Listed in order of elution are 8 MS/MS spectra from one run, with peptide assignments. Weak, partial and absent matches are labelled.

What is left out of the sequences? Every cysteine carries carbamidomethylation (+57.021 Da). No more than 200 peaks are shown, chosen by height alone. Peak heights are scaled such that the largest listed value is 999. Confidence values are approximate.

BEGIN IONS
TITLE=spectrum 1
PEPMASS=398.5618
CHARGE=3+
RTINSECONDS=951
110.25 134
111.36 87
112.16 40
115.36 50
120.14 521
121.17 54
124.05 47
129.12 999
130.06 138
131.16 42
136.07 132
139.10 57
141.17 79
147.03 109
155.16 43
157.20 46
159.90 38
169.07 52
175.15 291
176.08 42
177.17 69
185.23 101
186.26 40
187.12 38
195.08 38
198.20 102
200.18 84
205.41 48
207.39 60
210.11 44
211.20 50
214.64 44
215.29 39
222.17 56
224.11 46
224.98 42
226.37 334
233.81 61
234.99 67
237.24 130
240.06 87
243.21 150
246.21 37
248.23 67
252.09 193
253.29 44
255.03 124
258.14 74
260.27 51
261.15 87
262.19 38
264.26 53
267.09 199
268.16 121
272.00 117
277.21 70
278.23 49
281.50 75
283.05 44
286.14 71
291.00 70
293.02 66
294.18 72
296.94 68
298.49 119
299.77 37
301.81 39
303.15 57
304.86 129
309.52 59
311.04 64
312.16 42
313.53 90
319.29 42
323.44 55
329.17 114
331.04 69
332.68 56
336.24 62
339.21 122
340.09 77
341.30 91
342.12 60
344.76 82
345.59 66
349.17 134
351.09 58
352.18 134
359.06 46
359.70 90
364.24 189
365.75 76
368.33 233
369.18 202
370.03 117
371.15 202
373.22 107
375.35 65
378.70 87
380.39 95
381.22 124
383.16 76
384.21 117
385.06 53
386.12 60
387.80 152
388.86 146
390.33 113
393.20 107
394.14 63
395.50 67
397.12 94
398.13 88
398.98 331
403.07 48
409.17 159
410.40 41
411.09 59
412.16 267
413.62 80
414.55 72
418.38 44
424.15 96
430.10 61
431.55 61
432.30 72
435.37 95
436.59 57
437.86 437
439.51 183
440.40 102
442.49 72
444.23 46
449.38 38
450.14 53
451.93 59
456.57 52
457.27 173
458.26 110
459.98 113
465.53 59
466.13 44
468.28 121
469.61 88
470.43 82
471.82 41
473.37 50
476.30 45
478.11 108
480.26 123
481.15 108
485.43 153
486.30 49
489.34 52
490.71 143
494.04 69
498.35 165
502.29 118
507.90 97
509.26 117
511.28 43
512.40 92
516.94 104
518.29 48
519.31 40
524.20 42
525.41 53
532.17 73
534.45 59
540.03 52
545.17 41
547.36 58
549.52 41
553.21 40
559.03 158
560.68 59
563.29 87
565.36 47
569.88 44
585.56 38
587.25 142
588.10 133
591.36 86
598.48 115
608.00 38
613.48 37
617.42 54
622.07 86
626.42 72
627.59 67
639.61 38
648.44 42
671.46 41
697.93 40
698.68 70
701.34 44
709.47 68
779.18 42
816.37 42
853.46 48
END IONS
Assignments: nothing assigned
Sequence: no peptide assigned

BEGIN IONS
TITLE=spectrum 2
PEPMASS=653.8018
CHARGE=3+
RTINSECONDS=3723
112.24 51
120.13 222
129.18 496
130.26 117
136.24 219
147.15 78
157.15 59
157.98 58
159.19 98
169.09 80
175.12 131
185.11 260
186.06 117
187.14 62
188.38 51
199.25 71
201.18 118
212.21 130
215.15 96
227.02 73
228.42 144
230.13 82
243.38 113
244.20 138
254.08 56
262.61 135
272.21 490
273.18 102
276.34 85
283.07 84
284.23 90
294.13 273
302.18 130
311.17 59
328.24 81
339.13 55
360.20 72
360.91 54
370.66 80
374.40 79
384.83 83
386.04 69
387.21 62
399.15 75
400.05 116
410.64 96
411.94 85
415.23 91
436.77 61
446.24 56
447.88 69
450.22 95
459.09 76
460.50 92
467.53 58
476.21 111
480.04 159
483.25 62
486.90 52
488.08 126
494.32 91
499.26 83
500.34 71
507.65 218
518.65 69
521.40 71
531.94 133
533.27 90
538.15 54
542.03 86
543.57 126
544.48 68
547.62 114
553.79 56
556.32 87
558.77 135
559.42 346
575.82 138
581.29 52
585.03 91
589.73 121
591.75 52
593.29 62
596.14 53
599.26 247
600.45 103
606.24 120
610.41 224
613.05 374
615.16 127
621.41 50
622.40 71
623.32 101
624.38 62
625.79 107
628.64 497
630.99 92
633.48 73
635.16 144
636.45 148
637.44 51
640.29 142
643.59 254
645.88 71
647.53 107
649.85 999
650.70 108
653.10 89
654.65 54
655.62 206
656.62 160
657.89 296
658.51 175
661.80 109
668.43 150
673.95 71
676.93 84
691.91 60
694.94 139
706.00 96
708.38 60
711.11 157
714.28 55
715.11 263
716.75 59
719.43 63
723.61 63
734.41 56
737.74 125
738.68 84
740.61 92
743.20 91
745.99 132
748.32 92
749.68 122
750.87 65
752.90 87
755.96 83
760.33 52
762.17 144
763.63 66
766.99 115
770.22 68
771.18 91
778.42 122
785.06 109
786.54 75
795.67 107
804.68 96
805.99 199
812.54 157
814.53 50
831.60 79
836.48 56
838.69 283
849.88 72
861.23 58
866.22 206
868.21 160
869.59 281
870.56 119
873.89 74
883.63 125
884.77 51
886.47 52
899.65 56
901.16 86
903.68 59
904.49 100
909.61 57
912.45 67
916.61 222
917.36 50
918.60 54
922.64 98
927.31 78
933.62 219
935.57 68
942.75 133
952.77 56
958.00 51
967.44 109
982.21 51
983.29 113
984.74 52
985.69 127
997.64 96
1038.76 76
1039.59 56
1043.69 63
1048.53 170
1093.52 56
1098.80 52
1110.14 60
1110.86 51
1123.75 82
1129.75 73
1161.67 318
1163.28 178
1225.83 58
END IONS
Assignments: nothing assigned
Sequence: no peptide assigned

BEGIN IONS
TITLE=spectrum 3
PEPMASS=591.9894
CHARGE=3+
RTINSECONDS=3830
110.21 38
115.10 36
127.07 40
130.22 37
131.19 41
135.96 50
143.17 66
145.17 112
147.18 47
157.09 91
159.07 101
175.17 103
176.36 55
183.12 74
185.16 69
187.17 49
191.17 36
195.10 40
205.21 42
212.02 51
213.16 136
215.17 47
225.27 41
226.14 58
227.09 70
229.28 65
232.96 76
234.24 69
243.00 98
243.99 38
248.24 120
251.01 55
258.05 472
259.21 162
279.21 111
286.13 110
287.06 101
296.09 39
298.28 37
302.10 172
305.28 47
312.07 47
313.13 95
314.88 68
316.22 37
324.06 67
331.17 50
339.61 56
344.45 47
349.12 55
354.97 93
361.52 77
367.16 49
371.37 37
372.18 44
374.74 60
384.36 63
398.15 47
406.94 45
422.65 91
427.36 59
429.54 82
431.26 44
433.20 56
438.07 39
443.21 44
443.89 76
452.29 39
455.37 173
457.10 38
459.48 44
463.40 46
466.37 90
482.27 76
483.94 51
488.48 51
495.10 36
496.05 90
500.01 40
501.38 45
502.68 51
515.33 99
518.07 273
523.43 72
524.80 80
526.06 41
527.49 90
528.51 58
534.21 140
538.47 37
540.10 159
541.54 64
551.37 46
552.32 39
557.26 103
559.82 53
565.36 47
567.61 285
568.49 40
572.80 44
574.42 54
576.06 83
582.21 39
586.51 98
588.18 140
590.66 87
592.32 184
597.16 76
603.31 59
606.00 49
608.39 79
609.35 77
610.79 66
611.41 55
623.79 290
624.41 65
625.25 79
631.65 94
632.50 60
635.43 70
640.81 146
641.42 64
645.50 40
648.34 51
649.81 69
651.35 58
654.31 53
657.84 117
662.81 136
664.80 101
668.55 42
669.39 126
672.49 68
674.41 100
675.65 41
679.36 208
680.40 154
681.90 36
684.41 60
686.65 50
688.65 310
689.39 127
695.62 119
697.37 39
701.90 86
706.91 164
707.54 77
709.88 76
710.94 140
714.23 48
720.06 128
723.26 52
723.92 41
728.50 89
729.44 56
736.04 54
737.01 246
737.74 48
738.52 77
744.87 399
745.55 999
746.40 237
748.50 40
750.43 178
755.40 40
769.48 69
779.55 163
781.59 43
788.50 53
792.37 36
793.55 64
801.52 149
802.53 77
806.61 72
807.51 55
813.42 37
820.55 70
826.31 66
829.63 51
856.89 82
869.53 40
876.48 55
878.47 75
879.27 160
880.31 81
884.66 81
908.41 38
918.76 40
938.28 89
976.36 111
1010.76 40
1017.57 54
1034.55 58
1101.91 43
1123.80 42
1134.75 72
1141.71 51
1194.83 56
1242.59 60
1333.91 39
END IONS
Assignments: nothing assigned
Sequence: no peptide assigned

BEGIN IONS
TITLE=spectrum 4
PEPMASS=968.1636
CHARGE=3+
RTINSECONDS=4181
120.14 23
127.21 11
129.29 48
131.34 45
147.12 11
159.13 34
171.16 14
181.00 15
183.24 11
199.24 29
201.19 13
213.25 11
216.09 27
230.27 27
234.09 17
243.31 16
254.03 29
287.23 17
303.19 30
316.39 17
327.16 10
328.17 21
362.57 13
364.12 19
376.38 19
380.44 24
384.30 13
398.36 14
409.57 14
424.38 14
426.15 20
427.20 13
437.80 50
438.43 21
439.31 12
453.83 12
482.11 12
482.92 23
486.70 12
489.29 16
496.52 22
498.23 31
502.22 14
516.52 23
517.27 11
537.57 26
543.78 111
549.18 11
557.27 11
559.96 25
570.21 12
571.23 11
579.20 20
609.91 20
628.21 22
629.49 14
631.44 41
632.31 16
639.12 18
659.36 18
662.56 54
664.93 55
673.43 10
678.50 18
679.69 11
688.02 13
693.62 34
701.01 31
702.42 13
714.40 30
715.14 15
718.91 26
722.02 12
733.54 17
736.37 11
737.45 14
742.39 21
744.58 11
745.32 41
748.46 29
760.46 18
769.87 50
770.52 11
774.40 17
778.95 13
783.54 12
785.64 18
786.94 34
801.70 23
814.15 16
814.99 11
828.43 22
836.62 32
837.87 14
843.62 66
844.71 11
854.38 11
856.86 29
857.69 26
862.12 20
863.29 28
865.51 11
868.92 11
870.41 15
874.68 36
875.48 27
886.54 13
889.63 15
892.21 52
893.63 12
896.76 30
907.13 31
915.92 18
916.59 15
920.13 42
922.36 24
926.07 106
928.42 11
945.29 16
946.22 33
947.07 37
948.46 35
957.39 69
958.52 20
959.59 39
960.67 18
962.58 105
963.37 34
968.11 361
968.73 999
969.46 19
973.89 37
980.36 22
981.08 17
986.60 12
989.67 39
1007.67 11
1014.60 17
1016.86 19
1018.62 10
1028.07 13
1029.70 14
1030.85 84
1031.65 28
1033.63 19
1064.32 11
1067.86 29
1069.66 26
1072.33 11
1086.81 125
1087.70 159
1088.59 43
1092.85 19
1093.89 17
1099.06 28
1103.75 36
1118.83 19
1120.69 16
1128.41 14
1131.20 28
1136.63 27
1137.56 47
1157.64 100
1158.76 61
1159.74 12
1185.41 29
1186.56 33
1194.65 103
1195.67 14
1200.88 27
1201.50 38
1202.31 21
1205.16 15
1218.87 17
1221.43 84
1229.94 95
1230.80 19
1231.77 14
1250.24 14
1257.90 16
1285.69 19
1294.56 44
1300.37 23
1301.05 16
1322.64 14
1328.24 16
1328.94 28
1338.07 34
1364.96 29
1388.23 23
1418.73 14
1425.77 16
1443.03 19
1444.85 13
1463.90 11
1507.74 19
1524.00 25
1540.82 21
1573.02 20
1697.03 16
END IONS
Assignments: nothing assigned
Sequence: none found

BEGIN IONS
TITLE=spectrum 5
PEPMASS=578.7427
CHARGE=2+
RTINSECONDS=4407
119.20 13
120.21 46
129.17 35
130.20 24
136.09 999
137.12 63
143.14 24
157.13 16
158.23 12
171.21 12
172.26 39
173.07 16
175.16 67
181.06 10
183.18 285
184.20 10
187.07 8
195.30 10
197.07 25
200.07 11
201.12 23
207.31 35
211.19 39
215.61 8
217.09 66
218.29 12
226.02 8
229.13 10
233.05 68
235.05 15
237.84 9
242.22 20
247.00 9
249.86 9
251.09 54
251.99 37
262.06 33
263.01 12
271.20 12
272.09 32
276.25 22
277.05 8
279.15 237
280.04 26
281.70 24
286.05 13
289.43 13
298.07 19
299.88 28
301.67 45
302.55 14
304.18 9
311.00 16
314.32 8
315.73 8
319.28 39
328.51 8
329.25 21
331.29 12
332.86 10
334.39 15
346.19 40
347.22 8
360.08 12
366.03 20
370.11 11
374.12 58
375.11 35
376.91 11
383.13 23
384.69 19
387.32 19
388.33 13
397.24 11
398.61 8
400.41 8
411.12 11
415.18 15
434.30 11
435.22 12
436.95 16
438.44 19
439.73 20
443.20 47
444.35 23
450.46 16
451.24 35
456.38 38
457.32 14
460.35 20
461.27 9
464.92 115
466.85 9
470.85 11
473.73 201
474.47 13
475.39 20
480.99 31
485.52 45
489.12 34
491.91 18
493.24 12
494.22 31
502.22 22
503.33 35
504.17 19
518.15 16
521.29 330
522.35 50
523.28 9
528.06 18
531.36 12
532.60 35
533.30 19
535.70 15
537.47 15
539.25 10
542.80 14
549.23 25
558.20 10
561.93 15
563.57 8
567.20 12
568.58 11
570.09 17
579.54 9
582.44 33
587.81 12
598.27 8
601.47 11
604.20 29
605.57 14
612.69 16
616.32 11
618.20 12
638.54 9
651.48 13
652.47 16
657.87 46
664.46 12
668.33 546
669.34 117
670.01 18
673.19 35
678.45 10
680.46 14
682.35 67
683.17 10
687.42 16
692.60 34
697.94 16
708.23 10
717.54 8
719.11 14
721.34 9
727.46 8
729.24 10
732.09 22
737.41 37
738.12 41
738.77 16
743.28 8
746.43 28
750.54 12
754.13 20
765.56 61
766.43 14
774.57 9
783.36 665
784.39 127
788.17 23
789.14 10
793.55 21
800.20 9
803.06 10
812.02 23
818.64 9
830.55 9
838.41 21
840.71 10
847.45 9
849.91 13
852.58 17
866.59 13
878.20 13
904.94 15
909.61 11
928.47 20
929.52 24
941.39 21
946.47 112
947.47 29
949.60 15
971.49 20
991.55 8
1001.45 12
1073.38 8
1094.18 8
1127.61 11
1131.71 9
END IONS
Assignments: nothing assigned
Sequence: unknown

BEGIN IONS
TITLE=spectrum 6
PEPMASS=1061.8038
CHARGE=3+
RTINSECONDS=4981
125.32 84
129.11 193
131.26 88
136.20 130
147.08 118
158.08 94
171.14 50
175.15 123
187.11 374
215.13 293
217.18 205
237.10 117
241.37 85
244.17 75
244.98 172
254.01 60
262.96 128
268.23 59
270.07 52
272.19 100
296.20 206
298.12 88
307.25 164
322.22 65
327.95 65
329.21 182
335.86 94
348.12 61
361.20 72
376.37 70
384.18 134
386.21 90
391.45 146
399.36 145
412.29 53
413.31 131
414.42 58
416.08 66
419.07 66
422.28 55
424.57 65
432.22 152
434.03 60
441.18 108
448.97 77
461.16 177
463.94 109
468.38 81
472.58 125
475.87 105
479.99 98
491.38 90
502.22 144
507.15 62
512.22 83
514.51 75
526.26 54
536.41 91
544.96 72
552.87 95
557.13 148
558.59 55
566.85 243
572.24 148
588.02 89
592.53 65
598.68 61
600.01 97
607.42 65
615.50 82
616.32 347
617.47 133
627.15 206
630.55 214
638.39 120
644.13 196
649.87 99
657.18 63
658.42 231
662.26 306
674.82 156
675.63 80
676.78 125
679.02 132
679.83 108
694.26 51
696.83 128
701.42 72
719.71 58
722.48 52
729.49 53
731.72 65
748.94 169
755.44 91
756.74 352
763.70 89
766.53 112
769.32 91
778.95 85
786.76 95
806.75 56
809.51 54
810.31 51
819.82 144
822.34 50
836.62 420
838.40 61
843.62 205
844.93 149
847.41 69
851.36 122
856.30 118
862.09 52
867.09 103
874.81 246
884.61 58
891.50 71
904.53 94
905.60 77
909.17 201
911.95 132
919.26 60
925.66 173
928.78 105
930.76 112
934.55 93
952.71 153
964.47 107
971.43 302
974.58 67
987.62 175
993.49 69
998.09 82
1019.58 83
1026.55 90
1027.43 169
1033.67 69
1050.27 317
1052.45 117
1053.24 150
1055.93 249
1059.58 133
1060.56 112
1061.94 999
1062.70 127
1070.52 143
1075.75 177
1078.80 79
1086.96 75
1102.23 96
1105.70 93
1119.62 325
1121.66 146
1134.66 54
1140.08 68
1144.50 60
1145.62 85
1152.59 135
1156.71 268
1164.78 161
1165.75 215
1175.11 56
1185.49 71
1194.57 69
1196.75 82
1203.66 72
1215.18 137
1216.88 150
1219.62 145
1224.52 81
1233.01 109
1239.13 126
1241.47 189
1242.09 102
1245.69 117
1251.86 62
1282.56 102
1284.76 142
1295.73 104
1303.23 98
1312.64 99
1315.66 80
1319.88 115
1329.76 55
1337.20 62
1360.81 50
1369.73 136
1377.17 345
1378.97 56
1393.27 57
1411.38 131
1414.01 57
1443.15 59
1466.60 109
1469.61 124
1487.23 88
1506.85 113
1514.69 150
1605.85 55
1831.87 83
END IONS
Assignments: nothing assigned
Sequence: unidentified

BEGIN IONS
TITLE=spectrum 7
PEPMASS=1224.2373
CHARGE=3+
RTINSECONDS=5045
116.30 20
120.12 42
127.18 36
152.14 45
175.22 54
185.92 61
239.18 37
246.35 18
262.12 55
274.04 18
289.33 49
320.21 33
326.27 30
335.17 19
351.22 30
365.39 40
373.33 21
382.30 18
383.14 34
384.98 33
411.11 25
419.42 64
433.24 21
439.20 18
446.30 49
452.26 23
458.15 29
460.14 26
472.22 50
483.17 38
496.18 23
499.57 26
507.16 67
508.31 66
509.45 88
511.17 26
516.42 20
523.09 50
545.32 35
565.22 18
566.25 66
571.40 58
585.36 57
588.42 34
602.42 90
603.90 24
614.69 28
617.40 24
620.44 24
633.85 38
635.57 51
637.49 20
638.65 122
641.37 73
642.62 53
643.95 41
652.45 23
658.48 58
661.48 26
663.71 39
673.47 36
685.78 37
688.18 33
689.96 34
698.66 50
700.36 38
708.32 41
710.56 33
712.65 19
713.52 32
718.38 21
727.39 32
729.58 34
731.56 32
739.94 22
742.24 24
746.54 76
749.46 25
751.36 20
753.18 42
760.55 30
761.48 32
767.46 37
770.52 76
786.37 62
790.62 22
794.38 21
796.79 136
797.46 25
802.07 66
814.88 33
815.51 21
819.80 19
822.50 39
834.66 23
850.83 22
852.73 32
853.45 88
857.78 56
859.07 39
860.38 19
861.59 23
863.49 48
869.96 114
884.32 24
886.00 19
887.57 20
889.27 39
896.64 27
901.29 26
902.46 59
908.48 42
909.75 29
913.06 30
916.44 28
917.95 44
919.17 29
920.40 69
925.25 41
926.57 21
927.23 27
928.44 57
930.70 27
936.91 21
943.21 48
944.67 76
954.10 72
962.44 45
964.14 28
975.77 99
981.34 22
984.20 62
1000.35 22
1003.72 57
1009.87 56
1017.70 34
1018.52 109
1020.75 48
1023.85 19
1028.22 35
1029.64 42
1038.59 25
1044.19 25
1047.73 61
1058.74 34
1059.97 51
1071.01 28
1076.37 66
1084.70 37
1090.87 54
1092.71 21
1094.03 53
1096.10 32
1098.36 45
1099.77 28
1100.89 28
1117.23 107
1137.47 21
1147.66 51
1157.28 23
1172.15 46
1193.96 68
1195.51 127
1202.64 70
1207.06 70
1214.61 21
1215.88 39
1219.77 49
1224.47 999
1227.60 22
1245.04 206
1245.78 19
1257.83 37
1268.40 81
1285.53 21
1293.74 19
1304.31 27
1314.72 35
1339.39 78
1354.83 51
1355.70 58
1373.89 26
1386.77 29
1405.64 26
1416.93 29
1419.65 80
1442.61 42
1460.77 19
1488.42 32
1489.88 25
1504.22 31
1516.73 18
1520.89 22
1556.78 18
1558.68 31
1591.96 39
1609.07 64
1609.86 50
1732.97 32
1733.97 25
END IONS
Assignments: nothing assigned
Sequence: no peptide assigned

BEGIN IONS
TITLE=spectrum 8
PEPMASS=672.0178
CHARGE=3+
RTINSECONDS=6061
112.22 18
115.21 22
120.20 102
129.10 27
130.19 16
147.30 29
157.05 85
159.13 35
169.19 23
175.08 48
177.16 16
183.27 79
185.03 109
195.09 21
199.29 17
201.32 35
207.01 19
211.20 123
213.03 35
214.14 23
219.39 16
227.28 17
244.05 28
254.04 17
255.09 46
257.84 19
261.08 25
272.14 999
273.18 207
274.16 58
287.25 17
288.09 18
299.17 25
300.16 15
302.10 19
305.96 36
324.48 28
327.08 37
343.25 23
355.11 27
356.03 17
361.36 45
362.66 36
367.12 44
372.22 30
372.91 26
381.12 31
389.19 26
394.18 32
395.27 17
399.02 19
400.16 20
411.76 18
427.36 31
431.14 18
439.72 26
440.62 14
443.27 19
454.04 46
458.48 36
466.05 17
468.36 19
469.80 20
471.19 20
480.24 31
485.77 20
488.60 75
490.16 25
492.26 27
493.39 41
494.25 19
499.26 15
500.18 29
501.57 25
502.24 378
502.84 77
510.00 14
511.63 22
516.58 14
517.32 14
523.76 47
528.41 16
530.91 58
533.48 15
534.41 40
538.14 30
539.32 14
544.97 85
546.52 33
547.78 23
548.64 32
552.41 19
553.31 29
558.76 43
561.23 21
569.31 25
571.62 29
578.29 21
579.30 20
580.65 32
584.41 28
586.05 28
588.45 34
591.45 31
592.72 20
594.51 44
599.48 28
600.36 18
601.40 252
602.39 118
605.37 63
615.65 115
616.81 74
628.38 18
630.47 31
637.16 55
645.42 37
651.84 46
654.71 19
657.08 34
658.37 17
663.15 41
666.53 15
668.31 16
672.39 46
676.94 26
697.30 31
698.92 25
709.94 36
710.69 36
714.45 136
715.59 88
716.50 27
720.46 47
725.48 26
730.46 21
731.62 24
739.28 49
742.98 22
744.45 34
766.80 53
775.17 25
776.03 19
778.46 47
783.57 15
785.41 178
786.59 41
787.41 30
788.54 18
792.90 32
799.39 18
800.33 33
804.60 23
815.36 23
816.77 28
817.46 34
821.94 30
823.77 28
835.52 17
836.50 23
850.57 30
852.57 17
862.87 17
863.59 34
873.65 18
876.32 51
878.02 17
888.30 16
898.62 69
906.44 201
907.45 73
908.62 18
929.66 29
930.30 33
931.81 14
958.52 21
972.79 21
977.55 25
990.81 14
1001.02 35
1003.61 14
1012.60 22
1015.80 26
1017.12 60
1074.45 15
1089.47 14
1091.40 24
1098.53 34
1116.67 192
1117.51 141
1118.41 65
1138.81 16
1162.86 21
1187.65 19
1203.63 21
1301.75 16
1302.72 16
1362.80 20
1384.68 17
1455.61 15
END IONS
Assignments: nothing assigned
Sequence: no reliable match

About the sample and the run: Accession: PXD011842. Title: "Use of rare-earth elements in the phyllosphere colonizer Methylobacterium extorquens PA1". The sample under study is from Methylorubrum extorquens PA1. Experimental condition: strain: PA1; material: bacterial cells. Enzyme used for proteolysis: trypsin. Instrument used: Orbitrap Fusion. Fragmentation used: HCD. MS2 resolution: low (0.5 m/z tolerance).